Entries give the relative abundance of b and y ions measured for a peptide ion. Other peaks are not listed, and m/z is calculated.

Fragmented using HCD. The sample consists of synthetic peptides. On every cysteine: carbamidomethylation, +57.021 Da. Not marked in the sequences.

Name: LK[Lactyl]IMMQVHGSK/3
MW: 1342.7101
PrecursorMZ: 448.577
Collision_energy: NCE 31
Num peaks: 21
147.113 534 y1
214.616 169 y4^2
234.145 86 y2
264.150 69 y5^2
291.166 269 y3
314.207 999 b2
328.180 91 y6^2
393.700 314 y7^2
427.292 260 b3
428.225 541 y4
459.220 411 y8^2
515.762 378 y9^2
527.294 366 y5
558.332 147 b4
599.310 11 b10^2
615.820 217 y10^2
655.352 442 y6
689.372 60 b5
786.393 804 y7
917.433 732 y8
1030.517 24 y9

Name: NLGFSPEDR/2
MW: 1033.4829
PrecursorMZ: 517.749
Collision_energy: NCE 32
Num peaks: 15
175.119 315 y1
228.134 376 b2
258.624 15 y4^2
285.156 135 b3
290.146 153 y2
375.674 4 y6^2
404.185 16 y7^2
419.188 8 y3
460.727 18 y8^2
516.241 240 y4
519.256 9 b5
603.273 272 y5
750.342 128 y6
807.363 999 y7
920.447 20 y8

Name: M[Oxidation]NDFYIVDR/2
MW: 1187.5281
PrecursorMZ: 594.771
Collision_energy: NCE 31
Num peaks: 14
175.119 917 y1
262.086 282 b2
290.146 386 y2
333.184 33 y5^2
377.113 399 b3
389.214 450 y3
502.298 999 y4
521.254 72 y8^2
524.181 46 b4
665.362 486 y5
687.244 5 b5
812.430 608 y6
927.457 336 y7
1041.500 139 y8

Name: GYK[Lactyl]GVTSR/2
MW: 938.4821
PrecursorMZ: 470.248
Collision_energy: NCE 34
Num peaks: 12
175.119 439 y1
221.092 57 b2
262.151 44 y2
360.206 110 y6^2
363.199 138 y3
383.193 12 b7^2
421.208 100 b3
462.267 99 y4
478.230 25 b4
519.289 999 y5
719.405 474 y6
765.378 80 b7

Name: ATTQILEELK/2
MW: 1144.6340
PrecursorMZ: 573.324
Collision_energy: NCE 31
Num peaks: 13
147.113 929 y1
173.092 671 b2
260.197 485 y2
274.140 61 b3
389.239 220 y3
515.282 122 b5
518.282 461 y4
631.366 738 y5
744.450 999 y6
872.509 426 y7
973.556 569 y8
999.536 18 b9
1074.604 46 y9

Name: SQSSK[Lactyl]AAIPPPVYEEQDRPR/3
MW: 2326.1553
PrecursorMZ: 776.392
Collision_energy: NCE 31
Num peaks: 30
175.119 29 y1
214.640 11 y3^2
216.098 226 b2
272.172 59 y2
303.130 62 b3
390.162 11 b4
428.273 150 y3
590.278 15 b5
644.818 13 y10^2
661.315 25 b6
671.358 9 y5
693.344 51 y11^2
732.352 40 b7
741.870 999 y12^2
798.412 178 y13^2
800.401 24 y6
833.931 185 y14^2
845.436 8 b8
869.450 358 y15^2
969.508 104 y16^2
1013.024 75 y17^2
1039.542 3 b10
1056.540 146 y18^2
1092.507 9 y8
1191.575 3 y9
1288.628 19 y10
1385.681 7 y11
1482.734 24 y12
1595.818 1 y13
1737.892 1 y15

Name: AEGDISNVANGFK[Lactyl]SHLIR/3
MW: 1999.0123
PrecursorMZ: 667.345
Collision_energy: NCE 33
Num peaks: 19
175.119 999 y1
201.087 679 b2
258.108 160 b3
288.203 270 y2
373.135 402 b4
401.287 128 y3
515.296 170 y8^2
538.346 182 y4
572.317 108 y9^2
607.836 148 y10^2
625.378 407 y5
657.370 114 y11^2
757.907 80 y13^2
814.449 85 y14^2
825.494 452 y6
972.562 108 y7
1029.584 460 y8
1143.627 311 y9
1214.664 534 y10

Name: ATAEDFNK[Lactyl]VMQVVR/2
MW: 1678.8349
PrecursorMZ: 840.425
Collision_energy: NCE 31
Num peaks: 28
173.092 487 b2
175.119 729 y1
244.129 183 b3
274.187 454 y2
373.256 460 y3
466.273 5 y7^2
488.199 137 b5
501.314 369 y4
590.271 76 b10^2
632.355 922 y5
654.300 15 b11^2
654.342 26 y10^2
718.864 18 y11^2
731.423 999 y6
749.310 97 b7
753.369 4 b13^2
754.382 4 y12^2
804.906 8 y13^2
931.539 447 y7
949.426 145 b8
1045.582 915 y8
1048.495 104 b9
1179.535 27 b10
1192.651 474 y9
1307.594 14 b11
1307.678 524 y10
1436.720 200 y11
1507.757 133 y12

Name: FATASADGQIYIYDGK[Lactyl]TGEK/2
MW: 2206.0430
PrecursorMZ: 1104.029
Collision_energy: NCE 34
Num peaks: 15
147.113 208 y1
219.113 364 b2
320.160 285 b3
333.177 328 y3
434.225 492 y4
634.341 165 y5
691.362 764 y6
806.389 475 y7
969.452 990 y8
1082.536 491 y9
1238.605 137 b12
1245.600 999 y10
1358.684 365 y11
1543.764 281 y13
1658.791 212 y14

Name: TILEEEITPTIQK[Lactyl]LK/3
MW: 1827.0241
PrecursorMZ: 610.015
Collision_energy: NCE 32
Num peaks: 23
147.113 363 y1
215.139 801 b2
260.197 93 y2
328.223 60 b3
450.282 898 y7^2
457.266 106 b4
460.313 175 y3
500.806 147 y8^2
586.308 104 b5
588.372 198 y4
701.456 301 y5
715.351 379 b6
802.503 280 y6
828.435 67 b7
899.556 999 y7
929.483 90 b8
1000.604 232 y8
1026.535 8 b9
1113.688 23 y9
1127.583 7 b10
1242.730 16 y10
1371.773 16 y11
1613.900 2 y13